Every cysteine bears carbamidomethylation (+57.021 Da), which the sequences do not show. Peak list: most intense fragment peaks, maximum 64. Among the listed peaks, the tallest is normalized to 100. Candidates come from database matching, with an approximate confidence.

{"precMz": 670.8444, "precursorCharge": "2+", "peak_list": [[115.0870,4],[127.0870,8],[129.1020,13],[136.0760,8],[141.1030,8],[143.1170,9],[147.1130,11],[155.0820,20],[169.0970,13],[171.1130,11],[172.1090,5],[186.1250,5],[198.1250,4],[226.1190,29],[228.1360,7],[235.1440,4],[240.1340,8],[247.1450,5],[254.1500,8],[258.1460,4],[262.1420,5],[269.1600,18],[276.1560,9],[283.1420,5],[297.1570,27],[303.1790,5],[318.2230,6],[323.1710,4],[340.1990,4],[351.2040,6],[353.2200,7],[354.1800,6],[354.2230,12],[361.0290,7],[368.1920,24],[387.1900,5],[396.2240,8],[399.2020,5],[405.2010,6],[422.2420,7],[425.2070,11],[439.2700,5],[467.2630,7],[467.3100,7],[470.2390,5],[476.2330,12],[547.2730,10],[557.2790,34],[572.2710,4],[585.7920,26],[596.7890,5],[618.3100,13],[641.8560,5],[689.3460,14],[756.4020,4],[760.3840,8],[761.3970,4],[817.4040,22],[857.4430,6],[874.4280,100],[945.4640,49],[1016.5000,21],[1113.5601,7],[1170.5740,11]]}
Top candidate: VAGPAAGGAAAAAEEK, probability 99%
Mods: none | Chemical formula: C56H93N17O21 | Monoisotopic mass: 1339.6732 Da | Matched intensity: 72% | Cleavages seen: 14 of 15 | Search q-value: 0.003 | Observed mass: 1339.674 Da | Termini: one end was not made by the enzyme | Residues the ladder does not order: V1-A2
Annotation: y1 at 147.1130; y2 at 276.1560; y3 at 405.2010; y4 at 476.2330; y5 at 547.2730; y6 at 618.3100; y7 at 689.3460; y8 at 760.3840; y9 at 817.4040; y10 at 874.4280; y11 at 945.4640; y12 at 1016.5000; y13 at 1113.5601; y13(2+) at 557.2790; y14 at 1170.5740; y14(2+) at 585.7920; b2 at 171.1130; b3 at 228.1360; b5 at 396.2240; b6 at 467.2630; y1-18 at 129.1020; y2-18 at 258.1460; y3-18 at 387.1900; a2 at 143.1170; a6 at 439.2700; int. GP-28 at 127.0870; int. PA-28 at 141.1030; int. GP at 155.0820; int. PA at 169.0970; int. AGP at 226.1190; int. PAA at 240.1340; int. AGPA at 297.1570; int. PAAGG at 354.1800

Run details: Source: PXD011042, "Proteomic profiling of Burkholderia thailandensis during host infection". Species in the dataset: Homo sapiens and Burkholderia thailandensis. Sample conditions: extract: total lysate (input); fraction: gel band 10. The proteins underwent trypsin digestion. MS instrument: Q Exactive.